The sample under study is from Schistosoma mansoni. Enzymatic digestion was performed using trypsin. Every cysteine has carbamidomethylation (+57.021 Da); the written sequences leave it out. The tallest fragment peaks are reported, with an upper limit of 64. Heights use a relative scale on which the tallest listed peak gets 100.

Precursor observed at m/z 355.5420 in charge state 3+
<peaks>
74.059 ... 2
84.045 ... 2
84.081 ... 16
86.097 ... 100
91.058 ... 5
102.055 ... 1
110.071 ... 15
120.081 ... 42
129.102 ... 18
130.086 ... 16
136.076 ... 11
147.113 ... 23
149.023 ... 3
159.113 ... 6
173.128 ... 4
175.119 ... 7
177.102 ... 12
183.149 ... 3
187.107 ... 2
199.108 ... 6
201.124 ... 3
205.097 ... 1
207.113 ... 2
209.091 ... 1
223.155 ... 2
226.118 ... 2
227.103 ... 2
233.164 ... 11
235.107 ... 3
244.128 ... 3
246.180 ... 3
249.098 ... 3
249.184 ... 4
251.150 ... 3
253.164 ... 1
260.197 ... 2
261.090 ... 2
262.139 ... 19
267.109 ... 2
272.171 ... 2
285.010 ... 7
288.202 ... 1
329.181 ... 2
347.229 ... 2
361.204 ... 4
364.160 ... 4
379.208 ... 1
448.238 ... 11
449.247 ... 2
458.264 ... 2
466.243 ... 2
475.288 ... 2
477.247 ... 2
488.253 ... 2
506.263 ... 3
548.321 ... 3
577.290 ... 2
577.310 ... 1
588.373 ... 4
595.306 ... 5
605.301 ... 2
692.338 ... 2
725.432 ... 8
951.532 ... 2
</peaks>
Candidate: LPEHLQSIK - high
PTMs: none | Theoretical neutral mass: 1063.6026 Da | Error: +1.5 ppm | Intensity explained: 59% | Bonds covered: 7 of 8 | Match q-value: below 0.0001 | Neutral mass: 1063.604 Da | Residues the ladder does not order: P2-E3
Matched peaks:
y1 147.113
y1++ 74.059
y2 260.197
y3 347.229
y4 475.288
y5 588.373
y6 725.432
y8 951.532
b4 477.247
y1-H2O 129.102
y1-NH3 130.086
y4-NH3 458.264
a2 183.149
internal SI-CO 173.128
internal PE-CO 199.108
internal SI 201.124
internal PE-H2O 209.091
internal HL-CO 223.155
internal PE 227.103
internal EH-H2O 249.098
internal HL 251.150
internal EH 267.109
internal LQS 329.181
internal PEH 364.160
internal HLQ 379.208
internal HLQS 466.243
internal PEHLQ 605.301
internal PEHLQS 692.338
imm(E-H2O) 84.045
imm(K-NH3) 84.081
imm(L/I) 86.097
imm(E) 102.055
imm(H) 110.071